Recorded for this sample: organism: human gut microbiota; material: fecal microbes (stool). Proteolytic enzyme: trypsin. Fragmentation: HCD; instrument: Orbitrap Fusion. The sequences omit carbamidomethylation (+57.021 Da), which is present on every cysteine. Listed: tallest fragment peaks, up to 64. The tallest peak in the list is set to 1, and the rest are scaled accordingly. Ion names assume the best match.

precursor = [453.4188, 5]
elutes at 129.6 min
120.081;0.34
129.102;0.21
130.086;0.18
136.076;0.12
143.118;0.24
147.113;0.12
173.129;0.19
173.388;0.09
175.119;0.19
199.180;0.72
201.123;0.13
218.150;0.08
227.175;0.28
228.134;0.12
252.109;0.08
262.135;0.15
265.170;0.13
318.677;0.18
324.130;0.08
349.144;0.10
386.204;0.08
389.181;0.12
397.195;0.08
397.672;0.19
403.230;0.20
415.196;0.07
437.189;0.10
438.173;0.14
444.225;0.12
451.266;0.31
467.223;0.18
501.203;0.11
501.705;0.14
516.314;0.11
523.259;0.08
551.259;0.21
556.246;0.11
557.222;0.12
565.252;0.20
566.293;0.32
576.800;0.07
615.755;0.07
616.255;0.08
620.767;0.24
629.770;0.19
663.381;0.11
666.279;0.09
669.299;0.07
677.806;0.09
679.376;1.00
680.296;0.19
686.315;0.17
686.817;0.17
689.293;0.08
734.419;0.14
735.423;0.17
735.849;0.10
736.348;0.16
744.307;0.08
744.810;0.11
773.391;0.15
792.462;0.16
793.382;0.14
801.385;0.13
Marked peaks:
147.113 y1
218.150 y2
403.230 y4
516.314 y5
663.381 y6
565.252 y10 2+
629.770 y11 2+
686.315 y12 2+
735.849 y13 2+
551.259 b5
793.382 b7
397.195 b7 2+
129.102 y1-H2O
130.086 y1-NH3
201.123 y2-NH3
386.204 y4-NH3
556.246 y10-H2O 2+
620.767 y11-H2O 2+
677.806 y12-NH3 2+
143.118 a2
523.259 a5
324.130 int(GEH)
438.173 int(GEHN)
120.081 immonium F
686.817 y12 2+ M+1
736.348 y13 2+ M+1
Candidate peptides:
1. LGEHNIEVLEGNEQFINAAK, carrying a calcium ion in place of two protons (+37.947 Da) at an undetermined site (prob. 0.90)
Observed mass: 2262.058 Da